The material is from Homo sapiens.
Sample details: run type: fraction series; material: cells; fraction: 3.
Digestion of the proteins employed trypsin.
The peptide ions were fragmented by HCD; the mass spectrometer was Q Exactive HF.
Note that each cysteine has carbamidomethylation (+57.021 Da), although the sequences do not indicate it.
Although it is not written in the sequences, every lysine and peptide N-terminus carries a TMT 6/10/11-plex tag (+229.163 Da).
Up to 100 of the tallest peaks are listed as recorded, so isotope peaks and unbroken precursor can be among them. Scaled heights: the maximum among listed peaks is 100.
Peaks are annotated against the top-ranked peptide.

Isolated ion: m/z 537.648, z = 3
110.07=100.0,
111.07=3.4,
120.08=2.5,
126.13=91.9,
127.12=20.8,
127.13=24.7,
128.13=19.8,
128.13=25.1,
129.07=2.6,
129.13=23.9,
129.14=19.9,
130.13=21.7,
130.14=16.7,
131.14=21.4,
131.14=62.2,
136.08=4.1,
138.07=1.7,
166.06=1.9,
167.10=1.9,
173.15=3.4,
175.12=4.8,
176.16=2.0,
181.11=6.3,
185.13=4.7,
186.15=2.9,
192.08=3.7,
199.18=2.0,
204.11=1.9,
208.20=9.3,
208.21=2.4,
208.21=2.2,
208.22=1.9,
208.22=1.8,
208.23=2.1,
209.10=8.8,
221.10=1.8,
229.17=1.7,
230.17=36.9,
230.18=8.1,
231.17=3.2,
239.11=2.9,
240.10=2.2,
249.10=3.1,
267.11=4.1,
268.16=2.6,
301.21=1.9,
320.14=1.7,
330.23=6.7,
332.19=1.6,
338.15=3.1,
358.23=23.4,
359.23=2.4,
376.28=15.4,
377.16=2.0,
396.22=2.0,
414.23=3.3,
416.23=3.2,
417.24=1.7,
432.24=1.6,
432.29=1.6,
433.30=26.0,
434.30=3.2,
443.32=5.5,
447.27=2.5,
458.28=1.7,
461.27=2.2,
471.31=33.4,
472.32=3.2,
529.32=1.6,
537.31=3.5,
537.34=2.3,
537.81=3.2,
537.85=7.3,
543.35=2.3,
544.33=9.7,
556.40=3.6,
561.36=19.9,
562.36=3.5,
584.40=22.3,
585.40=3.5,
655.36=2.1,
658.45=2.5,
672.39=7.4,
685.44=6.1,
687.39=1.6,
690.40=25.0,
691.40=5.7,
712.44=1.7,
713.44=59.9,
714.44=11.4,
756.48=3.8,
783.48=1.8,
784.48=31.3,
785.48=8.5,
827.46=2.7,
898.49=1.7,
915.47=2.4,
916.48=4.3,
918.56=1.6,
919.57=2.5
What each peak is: y1 +K (376.28) | y2 +G (433.30) | y3 +Q (561.36) | y4 +E (690.40) | y5 +H (827.46) | y5(2+) (414.23) | y6 +A (898.49) | b1 +Q (358.23) | b2 +L (471.31) | b3 +I (584.40) | b4 +E (713.44) | b5 +A (784.48) | b6(2+) +H (461.27) | y3-18 (543.35) | y3-17 (544.33) | y4-18 (672.39) | a1 (330.23) | a2 (443.32) | a3 (556.40) | a4 (685.44) | a5 (756.48) | internal AH-28 (181.11) | internal AH (209.10) | internal HE-28 (239.11) | internal HE-18 (249.10) | internal HE (267.11) | internal EAH-18 (320.14) | internal EAH (338.15) | imm. H (110.07) | cleaved tag (230.17) | tag reporter (126.13) | tag reporter (127.12) | tag reporter (127.13) | tag reporter (128.13) | tag reporter (128.13) | tag reporter (129.13) | tag reporter (129.14) | tag reporter (130.13) | tag reporter (130.14) | tag reporter (131.14) | tag reporter (131.14) | imm. H M+1 (111.07) | cleaved tag M+1 (231.17) | b1 M+1 (359.23) | y2 M+1 (434.30) | b2 M+1 (472.32) | y3 M+1 (562.36) | b3 M+1 (585.40) | y4 M+1 (691.40) | b4 M+1 (714.44) | b5 M+1 (785.48)
Proposed sequence: QLIEAHEQGK (99%)
Molecular formula: C65[13C]8H121N17[15N]2O21
Calculated mass: 1609.9194 Da
Matched intensity: 87%
Cleavages seen: 9 of 9
From protein: Elongator complex protein 3 (ELP3, Q9H9T3)
Location: 25-34
Protein's organism: Homo sapiens
Measured neutral mass: 1609.922 Da